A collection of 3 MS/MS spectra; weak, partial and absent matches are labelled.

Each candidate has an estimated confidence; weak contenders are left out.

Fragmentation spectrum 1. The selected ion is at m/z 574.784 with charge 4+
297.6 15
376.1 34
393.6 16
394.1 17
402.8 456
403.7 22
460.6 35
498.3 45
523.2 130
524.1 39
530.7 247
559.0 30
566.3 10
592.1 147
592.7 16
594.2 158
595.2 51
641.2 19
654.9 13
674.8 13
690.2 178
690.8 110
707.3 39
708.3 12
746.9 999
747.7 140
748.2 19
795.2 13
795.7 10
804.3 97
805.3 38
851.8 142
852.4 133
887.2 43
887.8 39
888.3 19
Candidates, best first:
1) KGDTFSCM[Oxidation]VGHEALPLAFTQK [fairly high]
Explained intensity: 79%
Neutral mass: 2295.107 Da
Stretches of unproven order: K1-A13, T19-K21
Peak labels: 376.1 y3 | 402.8 y7++ | 523.2 y4 | 524.1 y4 M+1 | 530.7 b15+++ | 592.1 b17+++ | 594.2 y5 | 595.2 y5 M+1 | 690.2 b13++ | 707.3 y6 | 708.3 y6 M+1 | 746.9 b14++ | 804.3 y7 | 805.3 y7 M+1 | 851.8 b16++ | 887.2 b17++

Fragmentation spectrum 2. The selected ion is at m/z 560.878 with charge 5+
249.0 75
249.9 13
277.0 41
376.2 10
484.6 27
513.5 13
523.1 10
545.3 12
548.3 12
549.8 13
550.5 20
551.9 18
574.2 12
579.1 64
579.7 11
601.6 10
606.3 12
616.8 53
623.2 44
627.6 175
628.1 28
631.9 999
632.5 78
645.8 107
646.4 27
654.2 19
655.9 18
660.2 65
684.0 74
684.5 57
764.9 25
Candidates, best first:
1) YICENQDSISSKLKECCEKPLLEK [fairly high]
Explained intensity: 14%
Neutral mass: 2799.354 Da
Stretches of unproven order: Y1-I2, C3-E4, Q6-D7, S8-K24
Peak labels: 249.0 a2 | 277.0 b2 | 623.2 b5 | 645.8 y17+++ | 764.9 y20+++

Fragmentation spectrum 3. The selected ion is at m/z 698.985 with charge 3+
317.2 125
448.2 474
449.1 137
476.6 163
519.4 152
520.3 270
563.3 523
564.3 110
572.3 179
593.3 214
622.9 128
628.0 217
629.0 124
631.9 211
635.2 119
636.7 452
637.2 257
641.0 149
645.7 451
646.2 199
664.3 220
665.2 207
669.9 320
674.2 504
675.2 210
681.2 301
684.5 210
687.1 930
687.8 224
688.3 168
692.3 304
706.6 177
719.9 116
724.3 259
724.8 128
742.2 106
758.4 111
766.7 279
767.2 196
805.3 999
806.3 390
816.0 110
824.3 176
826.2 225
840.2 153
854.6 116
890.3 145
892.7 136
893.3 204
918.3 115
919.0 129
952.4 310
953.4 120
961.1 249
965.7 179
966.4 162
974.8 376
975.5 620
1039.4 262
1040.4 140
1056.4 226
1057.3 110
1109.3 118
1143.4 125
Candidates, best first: not identified
Neutral mass: 2093.933 Da

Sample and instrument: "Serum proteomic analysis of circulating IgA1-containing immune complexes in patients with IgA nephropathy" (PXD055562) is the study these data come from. Species: Homo sapiens. The digest was prepared with trypsin. The instrument was LTQ Orbitrap Velos. MS2 resolution: low (0.5 m/z tolerance).